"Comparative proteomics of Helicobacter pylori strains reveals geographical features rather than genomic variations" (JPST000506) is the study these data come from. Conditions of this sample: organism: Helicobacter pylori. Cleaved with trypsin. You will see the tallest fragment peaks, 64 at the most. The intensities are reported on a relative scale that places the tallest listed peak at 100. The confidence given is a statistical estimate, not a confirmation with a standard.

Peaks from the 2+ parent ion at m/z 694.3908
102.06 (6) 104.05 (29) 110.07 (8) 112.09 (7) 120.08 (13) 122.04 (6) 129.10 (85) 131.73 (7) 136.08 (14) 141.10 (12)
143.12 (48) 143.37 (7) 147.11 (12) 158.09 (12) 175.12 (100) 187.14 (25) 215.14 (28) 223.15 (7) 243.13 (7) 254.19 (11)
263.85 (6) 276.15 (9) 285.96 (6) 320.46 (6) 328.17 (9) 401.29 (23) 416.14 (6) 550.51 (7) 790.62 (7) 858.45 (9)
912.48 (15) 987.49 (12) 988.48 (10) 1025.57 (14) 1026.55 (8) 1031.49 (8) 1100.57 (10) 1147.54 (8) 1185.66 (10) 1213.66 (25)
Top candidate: LTMLNREELLR, probability 50%; LTMINREELLR, probability 50%
Mass alone cannot separate the I and L versions.
What each peak is (best match):
102.06 → imm E
104.05 → imm M
112.09 → imm R-NH3
158.09 → y(1)-NH3
175.12 → y(1)
187.14 → a(2)
215.14 → b(2)
243.13 → internal-EL
328.17 → b(3)-H2O
401.29 → y(3)
858.45 → b(7)
912.48 → y(7)-NH3
987.49 → b(8)
1025.57 → y(8)-NH3
1100.57 → b(9)
1185.66 → a(10)
1213.66 → b(10)